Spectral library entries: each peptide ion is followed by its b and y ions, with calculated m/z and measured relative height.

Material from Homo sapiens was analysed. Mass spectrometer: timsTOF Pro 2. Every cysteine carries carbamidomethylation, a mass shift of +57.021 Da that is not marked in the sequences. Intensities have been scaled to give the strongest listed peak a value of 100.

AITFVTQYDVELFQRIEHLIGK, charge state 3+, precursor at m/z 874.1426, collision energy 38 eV
286.176	15	b3
317.218	22	y3
405.248	17	y7²⁺
430.302	13	y4
433.245	22	b4
532.313	5	b5
567.361	26	y5
620.862	27	y10²⁺
633.361	14	b6
677.404	17	y11²⁺
741.925	19	y12²⁺
761.419	14	b7
791.459	19	y13²⁺
848.973	19	y14²⁺
924.483	17	b8
930.504	23	y15²⁺
994.534	30	y16²⁺
1039.510	19	b9
1045.057	100	y17²⁺
1094.592	71	y18²⁺
1096.063	17	b18²⁺
1138.578	21	b10
1168.126	13	y19²⁺
1218.650	23	y20²⁺
1240.716	10	y10

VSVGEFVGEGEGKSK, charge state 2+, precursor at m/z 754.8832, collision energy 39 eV
234.145	86	y2
286.176	51	b3
343.198	83	b4
419.261	57	y4
472.240	49	b5
548.304	44	y5
605.325	44	y6
619.309	41	b6
718.377	48	b7
734.368	50	y7
791.389	100	y8
890.458	39	y9
904.441	51	b9
1037.526	34	y10
1090.505	63	b11
1166.569	29	y11
1223.590	37	y12
1275.622	38	b13
1322.659	43	y13
1362.654	39	b14
1409.691	43	y14

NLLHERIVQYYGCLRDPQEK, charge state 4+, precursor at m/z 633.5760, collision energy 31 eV
228.134	89	b2
276.155	31	y2
438.756	99	b7²⁺
478.277	73	b4
501.267	80	y4
552.320	82	b9²⁺
633.301	98	y10²⁺
633.851	100	b10²⁺
828.396	35	y13²⁺
876.505	90	b7
1027.510	65	y16²⁺
1102.531	51	y9

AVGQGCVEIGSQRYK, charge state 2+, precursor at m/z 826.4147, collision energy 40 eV
573.245	100	b6
594.336	52	y4
672.313	38	b7
681.368	44	y5
738.389	39	y6
851.473	55	y7
914.440	78	b9
980.516	61	y8
1239.615	7	y10
1296.636	34	y11
1342.653	59	b13
1424.695	35	y12

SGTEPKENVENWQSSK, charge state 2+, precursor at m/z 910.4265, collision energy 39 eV
375.151	62	b4
749.358	65	y6
878.400	100	y7
1348.649	8	y11
1371.618	22	b12